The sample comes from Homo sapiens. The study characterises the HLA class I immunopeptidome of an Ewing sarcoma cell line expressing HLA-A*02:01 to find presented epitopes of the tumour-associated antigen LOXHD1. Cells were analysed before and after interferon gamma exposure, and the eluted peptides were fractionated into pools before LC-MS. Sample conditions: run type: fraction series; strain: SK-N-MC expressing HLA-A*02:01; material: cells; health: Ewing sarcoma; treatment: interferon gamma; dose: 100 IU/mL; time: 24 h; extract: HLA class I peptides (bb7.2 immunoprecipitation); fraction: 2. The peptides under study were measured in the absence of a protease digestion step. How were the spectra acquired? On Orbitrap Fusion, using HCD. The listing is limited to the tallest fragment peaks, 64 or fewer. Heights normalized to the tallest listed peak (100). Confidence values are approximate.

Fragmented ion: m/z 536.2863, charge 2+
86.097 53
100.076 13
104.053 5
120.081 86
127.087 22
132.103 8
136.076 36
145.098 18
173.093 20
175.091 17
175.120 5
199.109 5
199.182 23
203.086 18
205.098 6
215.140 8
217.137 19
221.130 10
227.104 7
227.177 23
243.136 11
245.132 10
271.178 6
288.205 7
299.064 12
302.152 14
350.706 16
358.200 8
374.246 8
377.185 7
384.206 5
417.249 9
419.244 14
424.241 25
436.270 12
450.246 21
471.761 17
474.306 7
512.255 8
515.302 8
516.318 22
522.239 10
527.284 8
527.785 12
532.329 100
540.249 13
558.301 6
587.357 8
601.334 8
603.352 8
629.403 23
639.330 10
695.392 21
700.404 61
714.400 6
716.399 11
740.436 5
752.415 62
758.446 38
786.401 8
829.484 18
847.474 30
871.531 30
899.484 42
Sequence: ATFGYPFRL (near certain)
Mods: none; Molecular formula: C53H74N12O12; Calculated mass: 1070.5549 Da; Explained intensity: 49%; Cleavages seen: 6 of 8; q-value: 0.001; Protein: Synaptophysin-like protein 1 (SYPL1, Q16563); Residues: 76-84; Organism: Homo sapiens
Fragment assignments: 532.329 (y4); 120.081 (imm(F)); 752.415 (y6); 86.097 (imm(L/I)); 899.484 (y7); 136.076 (imm(Y)); 695.392 (y5); 450.246 (y7(2+)); 173.093 (b2); 217.137 (internal PF-CO); 145.098 (a2); 302.152 (b3-H2O); 540.249 (b5); 245.132 (internal PF); 522.239 (b5-H2O); 527.284 (prec-H2O(2+)); 132.103 (y1); 515.302 (y4-NH3); 512.255 (a5); 288.205 (y2); 377.185 (b4); 205.098 (internal FG); 271.178 (y2-NH3)